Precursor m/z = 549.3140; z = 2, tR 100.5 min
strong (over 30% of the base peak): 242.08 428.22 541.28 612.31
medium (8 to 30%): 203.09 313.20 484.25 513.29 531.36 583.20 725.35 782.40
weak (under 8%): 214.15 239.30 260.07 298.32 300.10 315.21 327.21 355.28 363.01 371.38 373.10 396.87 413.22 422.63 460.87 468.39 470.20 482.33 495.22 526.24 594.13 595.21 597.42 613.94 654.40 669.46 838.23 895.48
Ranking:
- EPAGLEQILK (confidence 0.55)
Observed mass: 1096.613 Da
Annotation:
m/z 242.08: y2-H2O
m/z 260.07: y2
m/z 327.21: a4
m/z 373.10: y3
m/z 468.39: b5
m/z 484.25: y4-NH3
m/z 541.28: precursor-NH3++
m/z 597.42: b6
m/z 725.35: b7
m/z 782.40: y7-H2O
m/z 838.23: b8

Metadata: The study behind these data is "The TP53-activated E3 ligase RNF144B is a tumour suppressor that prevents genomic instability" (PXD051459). Organism(s): Mus musculus. Conditions of this sample: material: oncogene-expressing (E1A, HRas G12V) mouse embryonic fibroblasts; genotype: control shRNA (Renilla); medium: DMEM with 10% FBS. For digestion, trypsin was used. Instrument = Orbitrap Eclipse; fragmentation = HCD. Fragments were measured at unit resolution, so match them within 0.5 m/z.